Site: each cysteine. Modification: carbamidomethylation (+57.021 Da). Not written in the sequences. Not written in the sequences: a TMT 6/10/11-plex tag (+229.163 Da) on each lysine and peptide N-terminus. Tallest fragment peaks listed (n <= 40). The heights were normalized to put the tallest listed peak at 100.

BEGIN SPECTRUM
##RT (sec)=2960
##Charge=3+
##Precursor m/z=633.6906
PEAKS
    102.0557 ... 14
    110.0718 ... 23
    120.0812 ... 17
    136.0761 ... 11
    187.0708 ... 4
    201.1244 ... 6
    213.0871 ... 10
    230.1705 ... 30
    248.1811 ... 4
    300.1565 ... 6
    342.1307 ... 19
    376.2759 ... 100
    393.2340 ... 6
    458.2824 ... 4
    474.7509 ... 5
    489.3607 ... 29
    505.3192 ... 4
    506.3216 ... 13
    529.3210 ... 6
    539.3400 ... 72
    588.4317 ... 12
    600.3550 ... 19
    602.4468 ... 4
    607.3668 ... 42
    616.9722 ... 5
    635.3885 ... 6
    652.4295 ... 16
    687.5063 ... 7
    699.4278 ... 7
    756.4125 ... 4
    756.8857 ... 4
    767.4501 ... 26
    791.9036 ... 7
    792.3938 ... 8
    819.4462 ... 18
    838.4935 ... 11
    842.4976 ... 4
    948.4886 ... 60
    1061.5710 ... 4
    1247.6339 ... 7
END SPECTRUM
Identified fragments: Imm-Y 136.0761, internal AD 187.0708, internal PD 213.0871, cleaved tag 230.1705, internal LAD 300.1565, internal PDQ(deam) 342.1307, y1 376.2759, b1 393.2340, b2 506.3216, y2 539.3400, b3 607.3668, y3 652.4295, y4 767.4501, b5 819.4462, y5 838.4935, b6 948.4886, b7 1061.5710, b9 1247.6339
Peptide candidates:
  YITPDQ(deam)LADLYK (0.99)
Modifications: deamidation on Q6
Formula: C83[13C]8H141N15[15N]2O26
Matched intensity: 69%
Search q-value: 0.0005
Order not shown by the fragments: P4-D5

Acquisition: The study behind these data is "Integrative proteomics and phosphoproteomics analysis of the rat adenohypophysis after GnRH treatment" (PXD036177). Organism(s): Rattus norvegicus. Proteolysis: trypsin. The spectra come from Q Exactive HF, and fragmentation was by HCD.